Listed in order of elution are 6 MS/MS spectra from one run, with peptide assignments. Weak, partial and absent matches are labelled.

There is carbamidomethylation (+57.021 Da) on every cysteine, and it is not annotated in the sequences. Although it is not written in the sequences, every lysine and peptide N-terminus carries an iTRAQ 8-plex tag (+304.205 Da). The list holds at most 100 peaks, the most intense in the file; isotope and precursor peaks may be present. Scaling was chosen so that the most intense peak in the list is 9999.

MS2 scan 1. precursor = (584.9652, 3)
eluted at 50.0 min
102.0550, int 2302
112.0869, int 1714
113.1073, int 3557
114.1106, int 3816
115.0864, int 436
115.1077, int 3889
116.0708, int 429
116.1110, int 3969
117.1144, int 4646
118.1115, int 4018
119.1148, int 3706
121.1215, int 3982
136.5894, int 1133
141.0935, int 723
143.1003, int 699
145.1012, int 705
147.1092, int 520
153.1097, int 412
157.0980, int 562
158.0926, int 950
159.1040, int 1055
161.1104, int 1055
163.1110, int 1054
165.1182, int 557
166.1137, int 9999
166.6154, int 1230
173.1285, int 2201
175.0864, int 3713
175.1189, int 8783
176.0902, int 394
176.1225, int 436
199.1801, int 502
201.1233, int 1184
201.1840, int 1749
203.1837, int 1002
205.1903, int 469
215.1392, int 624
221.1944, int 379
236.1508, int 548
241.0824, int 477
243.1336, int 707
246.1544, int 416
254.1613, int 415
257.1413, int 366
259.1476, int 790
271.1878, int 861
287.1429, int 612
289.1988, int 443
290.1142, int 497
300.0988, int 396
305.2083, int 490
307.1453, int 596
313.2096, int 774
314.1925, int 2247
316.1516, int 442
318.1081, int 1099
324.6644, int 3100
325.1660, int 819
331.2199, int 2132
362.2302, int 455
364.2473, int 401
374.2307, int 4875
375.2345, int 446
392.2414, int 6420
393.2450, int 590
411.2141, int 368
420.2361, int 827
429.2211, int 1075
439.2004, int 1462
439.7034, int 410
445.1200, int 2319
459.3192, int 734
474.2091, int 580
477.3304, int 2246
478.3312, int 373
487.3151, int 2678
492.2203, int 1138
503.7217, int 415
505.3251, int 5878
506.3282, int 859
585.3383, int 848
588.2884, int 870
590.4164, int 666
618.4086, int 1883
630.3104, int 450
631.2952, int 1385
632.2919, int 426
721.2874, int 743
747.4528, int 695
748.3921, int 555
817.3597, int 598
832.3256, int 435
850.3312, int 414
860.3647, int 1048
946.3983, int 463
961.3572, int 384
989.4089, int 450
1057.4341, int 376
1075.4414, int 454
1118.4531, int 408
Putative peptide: SLIEEGGDW(+15.99)DRR [0.75]
Fragment matches: immonium E at 102.0550; immonium R-NH3 at 112.0869; reporter at 113.1073; reporter at 114.1106; reporter at 115.1077; reporter at 116.1110; reporter at 117.1144; reporter at 118.1115; reporter at 119.1148; reporter at 121.1215; y1-NH3+ at 158.0926; y2++ at 166.1137; y2++ isotope at 166.6154; y1+ at 175.1189; y1+ isotope at 176.1225; internal-IE-CO at 215.1392; internal-IE at 243.1336; internal-DW(+15.99)-CO at 290.1142; cleaved tag at 305.2083; y2-H2O+ at 313.2096; y2-NH3+ at 314.1925; y4-NH3++ at 316.1516; internal-DW(+15.99) at 318.1081; y4++ at 324.6644; y4++ isotope at 325.1660; y2+ at 331.2199; a1+ at 364.2473; b1+ at 392.2414; b1+ isotope at 393.2450; y3-NH3+ at 429.2211; y7++ at 439.2004; y7++ isotope at 439.7034; internal-W(+15.99)DR at 474.2091; a2+ at 477.3304; a2+ isotope at 478.3312; b2-H2O+ at 487.3151; y8++ at 503.7217; b2+ at 505.3251; b2+ isotope at 506.3282; a3+ at 590.4164; b3+ at 618.4086; y4-H2O+ at 630.3104; y4-NH3+ at 631.2952; y4-NH3+ isotope at 632.2919; b4+ at 747.4528; y7-NH3+ at 860.3647; y8-NH3+ at 989.4089; y9-NH3+ at 1118.4531

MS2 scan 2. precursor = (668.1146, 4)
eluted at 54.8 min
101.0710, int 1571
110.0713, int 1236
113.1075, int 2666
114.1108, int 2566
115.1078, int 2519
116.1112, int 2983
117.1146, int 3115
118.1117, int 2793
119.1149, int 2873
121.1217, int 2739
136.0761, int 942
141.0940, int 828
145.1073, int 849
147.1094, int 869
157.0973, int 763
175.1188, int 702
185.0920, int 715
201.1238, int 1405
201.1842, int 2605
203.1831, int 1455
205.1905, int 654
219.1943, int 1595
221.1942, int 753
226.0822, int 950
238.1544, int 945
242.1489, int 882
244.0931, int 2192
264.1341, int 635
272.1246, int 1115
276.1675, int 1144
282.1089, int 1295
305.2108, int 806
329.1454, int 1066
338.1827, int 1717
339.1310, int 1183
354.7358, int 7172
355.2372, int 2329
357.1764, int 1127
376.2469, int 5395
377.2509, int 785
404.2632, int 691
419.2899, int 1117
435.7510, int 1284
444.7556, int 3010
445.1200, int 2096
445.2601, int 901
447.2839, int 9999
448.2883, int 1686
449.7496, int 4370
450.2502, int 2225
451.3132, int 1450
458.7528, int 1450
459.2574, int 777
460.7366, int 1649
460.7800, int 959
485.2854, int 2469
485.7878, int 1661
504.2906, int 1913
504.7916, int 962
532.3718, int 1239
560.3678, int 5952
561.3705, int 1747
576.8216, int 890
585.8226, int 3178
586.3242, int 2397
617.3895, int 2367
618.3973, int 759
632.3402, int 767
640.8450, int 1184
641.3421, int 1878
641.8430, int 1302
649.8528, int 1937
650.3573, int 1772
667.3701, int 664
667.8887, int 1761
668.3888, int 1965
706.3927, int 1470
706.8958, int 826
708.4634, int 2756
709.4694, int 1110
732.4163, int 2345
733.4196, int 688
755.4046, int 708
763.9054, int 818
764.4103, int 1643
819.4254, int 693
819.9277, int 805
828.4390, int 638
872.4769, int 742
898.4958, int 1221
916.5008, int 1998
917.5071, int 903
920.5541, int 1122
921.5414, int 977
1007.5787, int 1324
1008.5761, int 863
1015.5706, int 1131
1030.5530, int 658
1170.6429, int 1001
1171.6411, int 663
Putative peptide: none found

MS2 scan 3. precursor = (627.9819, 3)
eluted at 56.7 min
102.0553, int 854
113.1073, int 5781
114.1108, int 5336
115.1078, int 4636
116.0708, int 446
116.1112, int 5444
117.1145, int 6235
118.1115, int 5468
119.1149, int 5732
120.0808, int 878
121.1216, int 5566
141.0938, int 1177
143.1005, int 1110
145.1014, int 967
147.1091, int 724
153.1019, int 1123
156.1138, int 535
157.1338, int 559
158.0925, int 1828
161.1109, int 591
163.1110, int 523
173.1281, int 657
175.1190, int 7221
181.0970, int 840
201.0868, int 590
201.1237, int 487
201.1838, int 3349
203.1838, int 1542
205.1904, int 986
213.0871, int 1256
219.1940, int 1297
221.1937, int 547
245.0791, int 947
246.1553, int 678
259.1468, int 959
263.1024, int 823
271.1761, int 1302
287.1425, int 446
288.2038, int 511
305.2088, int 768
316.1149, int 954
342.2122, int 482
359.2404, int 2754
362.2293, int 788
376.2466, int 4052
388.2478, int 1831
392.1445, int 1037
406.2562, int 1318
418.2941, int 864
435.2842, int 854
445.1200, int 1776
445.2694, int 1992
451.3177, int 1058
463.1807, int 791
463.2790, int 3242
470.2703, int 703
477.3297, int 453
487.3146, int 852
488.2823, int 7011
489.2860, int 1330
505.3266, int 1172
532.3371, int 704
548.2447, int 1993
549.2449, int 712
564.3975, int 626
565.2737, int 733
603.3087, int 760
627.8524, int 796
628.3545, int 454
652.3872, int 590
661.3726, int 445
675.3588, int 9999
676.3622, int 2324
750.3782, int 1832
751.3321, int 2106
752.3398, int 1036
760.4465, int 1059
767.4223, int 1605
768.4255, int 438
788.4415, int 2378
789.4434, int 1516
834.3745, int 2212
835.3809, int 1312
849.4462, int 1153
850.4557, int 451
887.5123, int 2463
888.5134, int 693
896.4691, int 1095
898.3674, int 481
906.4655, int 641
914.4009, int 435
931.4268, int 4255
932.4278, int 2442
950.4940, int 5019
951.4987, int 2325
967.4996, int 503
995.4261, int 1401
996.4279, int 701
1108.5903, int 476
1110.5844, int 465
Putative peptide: ASPDLVPM(+15.99)GEW(+31.99)TAR [0.90]
Fragment matches: immonium E at 102.0553; reporter at 113.1073; reporter at 114.1108; reporter at 115.1078; reporter at 116.1112; reporter at 117.1145; reporter at 118.1115; reporter at 119.1149; reporter at 121.1216; y1-NH3+ at 158.0925; y1+ at 175.1190; y2+ at 246.1553; cleaved tag at 305.2088; b1+ at 376.2466; a2+ at 435.2842; b2-H2O+ at 445.2694; b2+ at 463.2790; a3+ at 532.3371; y4-NH3+ at 548.2447; y4-NH3+ isotope at 549.2449; y4+ at 565.2737; b4+ at 675.3588; b4+ isotope at 676.3622; y6+ at 751.3321; y6+ isotope at 752.3398; a5+ at 760.4465; b5+ at 788.4415; b5+ isotope at 789.4434; y7-CH4SO+ at 834.3745; y7-CH4SO+ isotope at 835.3809; b6+ at 887.5123; b6+ isotope at 888.5134; y7+ at 898.3674; y8-CH4SO+ at 931.4268; y8-CH4SO+ isotope at 932.4278; y8+ at 995.4261; y8+ isotope at 996.4279

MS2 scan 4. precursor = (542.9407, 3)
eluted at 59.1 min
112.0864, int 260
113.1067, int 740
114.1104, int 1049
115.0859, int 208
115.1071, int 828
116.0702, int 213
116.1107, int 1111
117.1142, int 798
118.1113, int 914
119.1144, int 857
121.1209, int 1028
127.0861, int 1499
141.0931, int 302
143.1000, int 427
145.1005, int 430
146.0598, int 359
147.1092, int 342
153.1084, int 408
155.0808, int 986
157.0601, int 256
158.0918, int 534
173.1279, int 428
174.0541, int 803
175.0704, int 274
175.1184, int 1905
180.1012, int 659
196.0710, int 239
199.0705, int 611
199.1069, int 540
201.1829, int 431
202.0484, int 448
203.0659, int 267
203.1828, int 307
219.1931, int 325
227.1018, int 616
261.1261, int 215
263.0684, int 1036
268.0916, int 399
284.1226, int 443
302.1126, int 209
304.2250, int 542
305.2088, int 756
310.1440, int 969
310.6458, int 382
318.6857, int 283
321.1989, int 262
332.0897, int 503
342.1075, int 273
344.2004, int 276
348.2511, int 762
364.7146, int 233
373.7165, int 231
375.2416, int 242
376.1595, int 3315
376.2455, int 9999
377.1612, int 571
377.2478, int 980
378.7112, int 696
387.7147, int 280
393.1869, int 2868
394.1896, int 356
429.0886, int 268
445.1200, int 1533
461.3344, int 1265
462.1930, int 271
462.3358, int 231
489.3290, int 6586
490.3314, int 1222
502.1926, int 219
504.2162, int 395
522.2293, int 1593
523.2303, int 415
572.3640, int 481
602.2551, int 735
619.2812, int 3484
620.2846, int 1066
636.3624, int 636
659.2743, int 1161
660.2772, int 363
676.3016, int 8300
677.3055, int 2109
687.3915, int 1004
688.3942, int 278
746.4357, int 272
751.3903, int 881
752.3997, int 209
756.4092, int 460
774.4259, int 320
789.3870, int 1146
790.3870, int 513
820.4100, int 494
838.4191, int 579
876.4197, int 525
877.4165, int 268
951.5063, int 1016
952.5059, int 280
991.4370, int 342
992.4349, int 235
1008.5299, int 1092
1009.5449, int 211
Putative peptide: ALM(+15.99)DSLGPEW(+31.99)R [0.90]
Fragment matches: immonium R-NH3 at 112.0864; reporter at 113.1067; reporter at 114.1104; reporter at 115.1071; reporter at 116.1107; reporter at 117.1142; reporter at 118.1113; reporter at 119.1144; reporter at 121.1209; internal-GP-CO at 127.0861; internal-GP at 155.0808; y1-NH3+ at 158.0918; internal-DS-CO at 175.0704; y1+ at 175.1184; internal-PE-CO at 199.1069; internal-DS at 203.0659; internal-PE at 227.1018; internal-LM(+15.99) at 261.1261; internal-M(+15.99)D at 263.0684; internal-GPE at 284.1226; cleaved tag at 305.2088; y4++ at 310.1440; y4++ isotope at 310.6458; a1+ at 348.2511; y2-NH3+ at 376.1595; b1+ at 376.2455; y2-NH3+ isotope at 377.1612; b1+ isotope at 377.2478; y2+ at 393.1869; y2+ isotope at 394.1896; a2+ at 461.3344; a2+ isotope at 462.3358; b2+ at 489.3290; b2+ isotope at 490.3314; internal-GPEW(+31.99) at 502.1926; y3-H2O+ at 504.2162; y3+ at 522.2293; y3+ isotope at 523.2303; b3-CH4SO+ at 572.3640; y4-NH3+ at 602.2551; y4+ at 619.2812; y4+ isotope at 620.2846; b3+ at 636.3624; y5-NH3+ at 659.2743; y5-NH3+ isotope at 660.2772; y5+ at 676.3016; y5+ isotope at 677.3055; b4-CH4SO+ at 687.3915; b4-CH4SO+ isotope at 688.3942; b4+ at 751.3903; b4+ isotope at 752.3997; b5-CH4SO+ at 774.4259; y6+ at 789.3870; y6+ isotope at 790.3870; b5-H2O+ at 820.4100; b5+ at 838.4191; y7+ at 876.4197; y7+ isotope at 877.4165; b6+ at 951.5063; b6+ isotope at 952.5059; y8+ at 991.4370; y8+ isotope at 992.4349; b7+ at 1008.5299; b7+ isotope at 1009.5449

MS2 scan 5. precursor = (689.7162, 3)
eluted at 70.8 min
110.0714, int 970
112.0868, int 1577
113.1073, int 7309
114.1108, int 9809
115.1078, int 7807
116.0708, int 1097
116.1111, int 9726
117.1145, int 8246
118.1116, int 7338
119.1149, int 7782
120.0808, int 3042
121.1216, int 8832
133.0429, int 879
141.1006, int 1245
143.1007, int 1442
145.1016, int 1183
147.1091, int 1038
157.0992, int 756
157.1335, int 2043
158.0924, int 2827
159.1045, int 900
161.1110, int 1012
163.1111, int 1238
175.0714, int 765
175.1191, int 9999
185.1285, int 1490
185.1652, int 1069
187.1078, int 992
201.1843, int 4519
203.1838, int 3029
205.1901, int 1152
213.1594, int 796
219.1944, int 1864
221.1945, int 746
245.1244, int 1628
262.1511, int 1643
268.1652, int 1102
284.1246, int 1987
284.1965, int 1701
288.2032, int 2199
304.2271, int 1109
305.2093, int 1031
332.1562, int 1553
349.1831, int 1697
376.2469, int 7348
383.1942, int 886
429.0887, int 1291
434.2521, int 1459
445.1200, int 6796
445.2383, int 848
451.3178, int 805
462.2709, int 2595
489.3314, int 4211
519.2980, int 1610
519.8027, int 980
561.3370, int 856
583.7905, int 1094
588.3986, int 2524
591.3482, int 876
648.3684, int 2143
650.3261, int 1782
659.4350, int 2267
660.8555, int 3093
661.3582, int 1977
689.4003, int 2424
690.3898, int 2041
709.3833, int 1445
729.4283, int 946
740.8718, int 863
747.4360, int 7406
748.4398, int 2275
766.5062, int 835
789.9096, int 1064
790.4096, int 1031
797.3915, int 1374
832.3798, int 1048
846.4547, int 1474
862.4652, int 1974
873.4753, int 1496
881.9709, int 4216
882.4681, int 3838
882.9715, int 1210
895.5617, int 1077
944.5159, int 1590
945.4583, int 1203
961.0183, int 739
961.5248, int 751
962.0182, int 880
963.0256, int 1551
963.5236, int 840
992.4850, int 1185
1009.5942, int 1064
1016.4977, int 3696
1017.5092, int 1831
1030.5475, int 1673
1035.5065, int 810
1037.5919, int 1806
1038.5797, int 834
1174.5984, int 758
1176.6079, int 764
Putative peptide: AIVAIENPADVSVISSR with a sodium ion in place of a proton (+21.982 Da); the site is not settled [0.90]
Fragment matches: immonium R-NH3 at 112.0868; reporter at 113.1073; reporter at 114.1108; reporter at 115.1078; reporter at 116.1111; reporter at 117.1145; reporter at 118.1116; reporter at 119.1149; reporter at 121.1216; y1-NH3+ at 158.0924; y1+ at 175.1191; y2-NH3+ at 245.1244; y2+ at 262.1511; internal-PAD at 284.1246; internal-IVA at 284.1965; cleaved tag at 305.2093; y3-NH3+ at 332.1562; y3+ at 349.1831; b1+ at 376.2469; internal-PADV at 383.1942; y4-NH3+ at 445.2383; y4+ at 462.2709; b2+ at 489.3314; y5+ at 561.3370; b3+ at 588.3986; y6+ at 648.3684; b4+ at 659.4350; y7-H2O+ at 729.4283; y7+ at 747.4360; y7+ isotope at 748.4398; y15++ at 789.9096; y15++ isotope at 790.4096; y16++ at 846.4547; y8+ at 862.4652; a7+ at 1009.5942; y10+ at 1030.5475; b7+ at 1037.5919; b7+ isotope at 1038.5797

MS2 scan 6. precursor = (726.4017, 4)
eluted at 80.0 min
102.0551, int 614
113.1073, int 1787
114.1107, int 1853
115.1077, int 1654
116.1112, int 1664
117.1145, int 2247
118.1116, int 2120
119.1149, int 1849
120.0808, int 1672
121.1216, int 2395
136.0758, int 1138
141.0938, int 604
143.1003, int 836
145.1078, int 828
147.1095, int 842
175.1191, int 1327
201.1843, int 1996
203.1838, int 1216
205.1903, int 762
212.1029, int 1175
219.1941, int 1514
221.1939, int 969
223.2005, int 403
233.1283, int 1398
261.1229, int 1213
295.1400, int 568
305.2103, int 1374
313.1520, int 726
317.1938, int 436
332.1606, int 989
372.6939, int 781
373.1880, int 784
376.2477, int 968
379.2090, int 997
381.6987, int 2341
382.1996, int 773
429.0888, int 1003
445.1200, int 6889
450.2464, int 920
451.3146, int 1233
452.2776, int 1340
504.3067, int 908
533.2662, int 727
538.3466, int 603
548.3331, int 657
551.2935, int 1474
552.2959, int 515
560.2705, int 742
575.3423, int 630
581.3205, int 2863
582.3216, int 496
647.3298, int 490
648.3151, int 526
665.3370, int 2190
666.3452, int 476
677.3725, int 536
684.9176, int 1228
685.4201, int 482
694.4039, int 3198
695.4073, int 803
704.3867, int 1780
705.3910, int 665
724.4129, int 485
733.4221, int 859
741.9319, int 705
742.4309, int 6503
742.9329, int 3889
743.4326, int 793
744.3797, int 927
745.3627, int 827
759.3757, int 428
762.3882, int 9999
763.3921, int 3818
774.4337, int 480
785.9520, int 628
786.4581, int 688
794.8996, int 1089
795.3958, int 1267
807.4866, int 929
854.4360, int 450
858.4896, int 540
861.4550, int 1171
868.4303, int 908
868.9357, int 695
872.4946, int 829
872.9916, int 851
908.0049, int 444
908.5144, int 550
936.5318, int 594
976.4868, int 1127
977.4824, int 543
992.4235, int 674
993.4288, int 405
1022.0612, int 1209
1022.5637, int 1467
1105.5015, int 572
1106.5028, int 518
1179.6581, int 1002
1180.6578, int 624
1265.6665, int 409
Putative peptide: AQAELSSFKILLDDTQSEAAR as its M+1 isotope [0.98]
Fragment matches: immonium E at 102.0551; reporter at 113.1073; reporter at 114.1107; reporter at 115.1077; reporter at 116.1112; reporter at 117.1145; reporter at 118.1116; reporter at 119.1149; reporter at 121.1216; y1+ at 175.1191; cleaved tag at 305.2103; y3+ at 317.1938; b1+ at 376.2477; b2+ at 504.3067; y5+ at 533.2662; b3+ at 575.3423; b4+ at 704.3867; b4+ isotope at 705.3910; b9++ at 785.9520; b9++ isotope at 786.4581; y9+ at 992.4235; y9+ isotope at 993.4288; y10+ at 1105.5015; y10+ isotope at 1106.5028

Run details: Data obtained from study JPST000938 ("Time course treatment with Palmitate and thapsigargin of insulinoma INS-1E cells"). Taxon: Rattus rattus. Sample details: material: INS-1E insulinoma cells; strain: INS-1E. Protein digestion was performed with trypsin. Instrument used: LTQ Orbitrap Velos. Fragmentation used: HCD.